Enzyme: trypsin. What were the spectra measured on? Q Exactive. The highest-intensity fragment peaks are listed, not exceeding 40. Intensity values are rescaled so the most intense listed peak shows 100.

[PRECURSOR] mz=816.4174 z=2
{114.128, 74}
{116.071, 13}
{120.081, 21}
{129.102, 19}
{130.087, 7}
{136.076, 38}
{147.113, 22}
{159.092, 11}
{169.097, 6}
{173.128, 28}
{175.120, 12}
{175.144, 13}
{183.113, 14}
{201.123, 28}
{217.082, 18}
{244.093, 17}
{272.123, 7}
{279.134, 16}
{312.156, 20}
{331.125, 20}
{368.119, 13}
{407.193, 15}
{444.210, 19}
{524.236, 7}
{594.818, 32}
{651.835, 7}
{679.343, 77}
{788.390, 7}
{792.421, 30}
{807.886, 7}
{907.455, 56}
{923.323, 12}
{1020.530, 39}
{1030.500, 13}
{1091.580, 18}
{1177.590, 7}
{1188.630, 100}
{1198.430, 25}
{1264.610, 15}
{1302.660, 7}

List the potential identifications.
ISENPALDLPSQGYK (prob. 99%)

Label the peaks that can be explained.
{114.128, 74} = n/a
{116.071, 13} = n/a
{120.081, 21} = n/a
{129.102, 19} = y1-18
{130.087, 7} = y1-17
{136.076, 38} = imm(Y)
{147.113, 22} = y1
{159.092, 11} = n/a
{169.097, 6} = internal PA
{173.128, 28} = a2
{175.120, 12} = n/a
{175.144, 13} = n/a
{183.113, 14} = b2-18
{201.123, 28} = b2
{217.082, 18} = internal SE
{244.093, 17} = internal EN
{272.123, 7} = n/a
{279.134, 16} = n/a
{312.156, 20} = b3-18
{331.125, 20} = internal SEN
{368.119, 13} = n/a
{407.193, 15} = n/a
{444.210, 19} = b4
{524.236, 7} = b5-17
{594.818, 32} = y11^2
{651.835, 7} = y12^2
{679.343, 77} = y6
{788.390, 7} = n/a
{792.421, 30} = y7
{807.886, 7} = n/a
{907.455, 56} = y8
{923.323, 12} = n/a
{1020.530, 39} = y9
{1030.500, 13} = n/a
{1091.580, 18} = y10
{1177.590, 7} = n/a
{1188.630, 100} = y11
{1198.430, 25} = n/a
{1264.610, 15} = n/a
{1302.660, 7} = y12

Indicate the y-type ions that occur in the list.
y1, y6, y7, y8, y9, y10, y11 and y12.